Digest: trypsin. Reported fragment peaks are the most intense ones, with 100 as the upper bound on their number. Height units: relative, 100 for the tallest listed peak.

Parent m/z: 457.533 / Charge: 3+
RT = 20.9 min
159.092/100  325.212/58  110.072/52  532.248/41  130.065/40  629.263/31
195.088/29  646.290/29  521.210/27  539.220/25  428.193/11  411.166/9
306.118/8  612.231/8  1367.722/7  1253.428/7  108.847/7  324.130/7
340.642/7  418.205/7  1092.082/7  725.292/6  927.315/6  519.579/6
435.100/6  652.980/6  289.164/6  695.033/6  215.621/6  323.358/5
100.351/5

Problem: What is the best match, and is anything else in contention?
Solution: HGESQWNNENR (almost certain, 99%)

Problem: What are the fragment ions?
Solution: W immonium at 159.092, H immonium at 110.072, y4 at 532.248, y5-NH3 at 629.263, b2 at 195.088, y5 at 646.290, b5-H2O at 521.210, b5 at 539.220, b4 at 411.166, b3-H2O at 306.118, b3 at 324.130, y3 at 418.205, y2 at 289.164